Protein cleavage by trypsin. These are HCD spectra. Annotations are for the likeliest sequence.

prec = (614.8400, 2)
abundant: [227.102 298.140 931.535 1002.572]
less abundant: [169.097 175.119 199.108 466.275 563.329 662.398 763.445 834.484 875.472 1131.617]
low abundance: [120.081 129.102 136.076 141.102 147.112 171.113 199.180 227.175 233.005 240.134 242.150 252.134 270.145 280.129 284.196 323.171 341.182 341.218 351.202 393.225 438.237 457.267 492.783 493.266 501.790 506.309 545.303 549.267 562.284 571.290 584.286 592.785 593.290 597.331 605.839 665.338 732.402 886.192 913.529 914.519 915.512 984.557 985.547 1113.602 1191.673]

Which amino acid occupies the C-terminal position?
Arginine, R.

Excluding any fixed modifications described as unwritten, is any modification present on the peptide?
Yes, deamidation on Q2.

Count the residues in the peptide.
Number of residues: 12.

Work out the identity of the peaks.
  175.119 y1
  393.225 y3
  506.309 y4
  563.329 y5
  662.398 y6
  763.445 y7
  834.484 y8
  931.535 y9
  466.275 y9(2+)
  1002.572 y10
  501.790 y10(2+)
  1131.617 y11
  227.102 b2
  298.140 b3
  913.529 y9-H2O
  457.267 y9-H2O(2+)
  984.557 y10-H2O
  985.547 y10-NH3
  492.783 y10-H2O(2+)
  1113.602 y11-H2O
  280.129 b3-H2O
  549.267 b6-H2O
  199.108 a2
  270.145 a3
  141.102 int. AP-CO
  169.097 int. AP
  171.113 int. GL
  240.134 int. APA
  242.150 int. GLA
  341.182 int. APAT
  341.218 int. VGLA
  120.081 Imm-F

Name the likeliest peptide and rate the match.
#1 PQ[Deamidated]APATVGLAFR | 0.99

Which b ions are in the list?
b2 and b3.